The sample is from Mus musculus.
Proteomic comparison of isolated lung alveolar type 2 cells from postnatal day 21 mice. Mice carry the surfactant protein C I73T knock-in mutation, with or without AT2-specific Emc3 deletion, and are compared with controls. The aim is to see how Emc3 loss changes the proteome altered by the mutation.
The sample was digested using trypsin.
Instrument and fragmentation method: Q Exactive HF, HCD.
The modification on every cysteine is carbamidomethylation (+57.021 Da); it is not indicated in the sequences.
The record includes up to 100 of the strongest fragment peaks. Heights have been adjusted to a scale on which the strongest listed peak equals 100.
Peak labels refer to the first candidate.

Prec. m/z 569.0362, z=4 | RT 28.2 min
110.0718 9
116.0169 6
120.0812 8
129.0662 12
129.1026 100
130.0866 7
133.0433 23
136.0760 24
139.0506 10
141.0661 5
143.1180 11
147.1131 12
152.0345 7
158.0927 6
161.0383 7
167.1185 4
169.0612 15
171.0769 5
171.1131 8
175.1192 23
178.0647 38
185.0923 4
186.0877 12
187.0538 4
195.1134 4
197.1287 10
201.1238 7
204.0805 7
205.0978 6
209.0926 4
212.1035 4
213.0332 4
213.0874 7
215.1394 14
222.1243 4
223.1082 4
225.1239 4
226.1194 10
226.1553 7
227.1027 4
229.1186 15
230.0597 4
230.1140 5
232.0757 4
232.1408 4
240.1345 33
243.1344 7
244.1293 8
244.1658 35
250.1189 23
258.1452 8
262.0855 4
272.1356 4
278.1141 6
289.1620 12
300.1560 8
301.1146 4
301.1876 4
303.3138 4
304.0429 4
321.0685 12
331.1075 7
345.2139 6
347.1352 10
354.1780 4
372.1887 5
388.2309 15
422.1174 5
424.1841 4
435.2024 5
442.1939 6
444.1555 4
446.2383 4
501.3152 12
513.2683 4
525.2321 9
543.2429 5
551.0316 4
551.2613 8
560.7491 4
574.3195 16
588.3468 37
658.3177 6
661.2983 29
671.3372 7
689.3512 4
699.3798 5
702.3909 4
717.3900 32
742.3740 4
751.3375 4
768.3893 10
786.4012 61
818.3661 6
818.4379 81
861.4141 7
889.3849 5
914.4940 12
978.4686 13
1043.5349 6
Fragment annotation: 129.10 is y1-H2O; 130.09 is y1-NH3; 133.04 is immonium C(cam); 147.11 is y1; 158.09 is a2; 169.06 is b2-NH3; 186.09 is b2; 226.16 is y2-H2O; 244.17 is y2; 301.11 is b3; 345.21 is y3; 513.27 is y9-H2O 2+; 574.32 is y5; 658.32 is b6; 671.34 is y6-H2O; 689.35 is y6; 768.39 is y7-H2O; 786.40 is y7; 889.38 is b8; 914.49 is y8; 1043.53 is y9
Best hit: GQDKQTCAVELEKPDTQTPK
Assignment confidence: 0.99
Calculated monoisotopic mass: 2272.1005 Da | Intensity explained: 31% | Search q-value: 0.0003 | Protein's organism: Mus musculus | Precursor neutral mass: 2272.116 Da
Another precursor seems to contribute: CCTESLVNR/2 at m/z 569.75, with 175.12 is y1; 289.16 is y2; 321.07 is b2; 388.23 is y3; 422.12 is b3; 501.32 is y4; 588.35 is y5; 717.39 is y6; 818.44 is y7; 978.47 is y8